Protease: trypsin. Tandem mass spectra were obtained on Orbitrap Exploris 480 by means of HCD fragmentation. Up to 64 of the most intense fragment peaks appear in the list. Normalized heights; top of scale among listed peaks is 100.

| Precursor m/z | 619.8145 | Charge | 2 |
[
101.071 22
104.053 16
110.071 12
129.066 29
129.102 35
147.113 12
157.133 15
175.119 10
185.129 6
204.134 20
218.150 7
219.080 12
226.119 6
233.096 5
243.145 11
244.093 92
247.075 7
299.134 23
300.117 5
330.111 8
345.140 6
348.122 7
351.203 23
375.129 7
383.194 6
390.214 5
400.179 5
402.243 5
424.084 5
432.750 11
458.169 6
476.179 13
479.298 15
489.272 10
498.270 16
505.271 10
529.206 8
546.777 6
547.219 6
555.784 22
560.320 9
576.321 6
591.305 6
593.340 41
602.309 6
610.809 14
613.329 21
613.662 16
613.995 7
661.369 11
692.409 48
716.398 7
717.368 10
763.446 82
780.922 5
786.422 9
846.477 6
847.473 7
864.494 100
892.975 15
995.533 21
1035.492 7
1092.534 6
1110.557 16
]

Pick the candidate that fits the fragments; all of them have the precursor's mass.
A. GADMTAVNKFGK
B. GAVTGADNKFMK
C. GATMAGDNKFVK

A, namely GADMTAVNKFGK. For the b and y ions, the match counts are 20 for A, 6 for B and 6 for C.

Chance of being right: 0.99
Peak annotations: y8 864.494, b3 244.093, y7 763.446, y6 692.409, y5 593.340, y1-H2O 129.102, b2 129.066, y3 351.203, a2 101.071, y10++ 555.784, y9 995.533, y2 204.134, imm(M) 104.053, y9++ 498.270, y10 1110.557, y4 479.298, precursor-H2O++ 610.809, b5 476.179, y1 147.113, int. DM-CO 219.080, y8++ 432.750, int. NK 243.145, b6-H2O 529.206, int. DMT-H2O 330.111, b10 1035.492, int. DMT 348.122, y8-NH3 847.473, b4 375.129, int. DM 247.075, y10-H2O++ 546.777, b5-H2O 458.169, y8-H2O 846.477, b6 547.219, y11++ 591.305, int. MT 233.096, int. NKF 390.214